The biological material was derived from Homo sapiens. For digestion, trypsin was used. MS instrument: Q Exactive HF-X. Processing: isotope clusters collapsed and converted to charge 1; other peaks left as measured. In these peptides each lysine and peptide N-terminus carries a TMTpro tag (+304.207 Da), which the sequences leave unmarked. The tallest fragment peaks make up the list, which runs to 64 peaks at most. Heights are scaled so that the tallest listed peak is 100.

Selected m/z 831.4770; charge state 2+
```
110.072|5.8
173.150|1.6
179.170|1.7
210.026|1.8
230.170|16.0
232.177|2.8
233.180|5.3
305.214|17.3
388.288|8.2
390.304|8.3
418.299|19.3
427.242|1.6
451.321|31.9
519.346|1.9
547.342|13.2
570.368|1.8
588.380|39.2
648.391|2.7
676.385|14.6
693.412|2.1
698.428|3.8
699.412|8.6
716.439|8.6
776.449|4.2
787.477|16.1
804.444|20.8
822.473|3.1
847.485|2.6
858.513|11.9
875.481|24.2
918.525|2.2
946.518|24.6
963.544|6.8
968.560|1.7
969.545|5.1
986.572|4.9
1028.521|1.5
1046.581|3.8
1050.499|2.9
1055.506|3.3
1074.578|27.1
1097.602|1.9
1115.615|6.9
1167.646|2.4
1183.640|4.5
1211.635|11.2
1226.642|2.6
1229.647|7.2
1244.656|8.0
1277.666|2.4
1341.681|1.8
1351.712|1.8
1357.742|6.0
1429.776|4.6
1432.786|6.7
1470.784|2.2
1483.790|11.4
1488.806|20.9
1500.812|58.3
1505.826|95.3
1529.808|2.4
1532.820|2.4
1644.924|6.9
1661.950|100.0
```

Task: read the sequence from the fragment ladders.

Precursor record: m/z 831.4770 | charge 2+ | neutral mass 1660.939 Da.

Reading the y ions from the C-terminus, with water plus a proton (19.018) as the start:
y1 451.321: +432.303 = K(+304.21)
y2 588.380: +137.059 = H
y3 716.439: +128.059 = Q
y4 787.477: +71.038 = A
y5 858.513: +71.036 = A
y6 986.572: +128.059 = Q
y7 1115.615: +129.043 = E
y8 1244.656: +129.041 = E
MH+ - last y ion: 417.29 = L/I with the terminal +304.21

The b series goes from the N-terminus, and its starting value is a proton (1.007):
b1 418.299: +417.292 = L/I with the terminal +304.21
b2 547.342: +129.043 = E
b3 676.385: +129.043 = E
b4 804.444: +128.059 = Q
b5 875.481: +71.037 = A
b6 946.518: +71.037 = A
b7 1074.578: +128.060 = Q
b8 1211.635: +137.057 = H
Last b -> MH+ - H2O (whole peptide): 432.30 = K(+304.21)

The match is the peptide LEEQAAQHK. Its calculated mass is 1660.939 Da. The mass differences alone cannot distinguish L from I.

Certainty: 99%
Annotated peaks: 451.321 y1, 588.380 y2, 716.439 y3, 787.477 y4, 858.513 y5, 986.572 y6, 1115.615 y7, 1244.656 y8, 418.299 b1, 547.342 b2, 676.385 b3, 804.444 b4, 875.481 b5, 946.518 b6, 1074.578 b7, 1211.635 b8, 570.368 y2-H2O, 698.428 y3-H2O, 699.412 y3-NH3, 969.545 y6-NH3, 1097.602 y7-H2O, 1226.642 y8-H2O, 390.304 a1, 519.346 a2, 648.391 a3, 776.449 a4, 847.485 a5, 918.525 a6, 1046.581 a7, 1183.640 a8, 822.473 parent-H2O 2+, 1661.950 parent, 110.072 Imm-H, 305.214 whole tag